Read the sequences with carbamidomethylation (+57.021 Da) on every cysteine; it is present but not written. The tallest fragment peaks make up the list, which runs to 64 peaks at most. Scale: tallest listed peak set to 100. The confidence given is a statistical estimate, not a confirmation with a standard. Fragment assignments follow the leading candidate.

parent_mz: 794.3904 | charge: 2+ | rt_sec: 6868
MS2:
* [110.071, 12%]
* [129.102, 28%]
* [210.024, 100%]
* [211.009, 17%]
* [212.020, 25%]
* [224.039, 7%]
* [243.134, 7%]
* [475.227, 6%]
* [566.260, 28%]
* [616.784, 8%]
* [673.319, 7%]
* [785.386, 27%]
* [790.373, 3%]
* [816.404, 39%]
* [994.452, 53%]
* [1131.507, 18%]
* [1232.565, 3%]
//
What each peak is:
475.227	y4+
790.373	y7+
994.452	y9+
1131.507	y10+
566.260	y10++
1232.565	y11+
616.784	y11++
673.319	y12++
243.134	b2+
785.386	parent-H2O++
110.071	H immonium
Candidate sequences:
* ELLTHGFTVDENGR (good, 90%)
Modifications: none; Chemical formula: C68H106N20O24; Monoisotopic mass: 1586.7689 Da; Precursor error: -1.7 ppm; Bond coverage: 6 of 13; Protein: Isoleucine--tRNA ligase (ileS, Q88Q92); Position in protein: 594-607; Taxon: Pseudomonas putida

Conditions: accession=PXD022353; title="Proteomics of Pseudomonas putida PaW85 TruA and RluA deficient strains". The sample under study is from Pseudomonas putida KT2440. Recorded for this sample: strain: PaW85 (KT2440 isogenic); material: whole cells; genotype: wild type; medium: M9 glucose + casamino acids; time: mid-log phase. The protein sample was treated with trypsin for digestion. The instrument used was LTQ Orbitrap XL.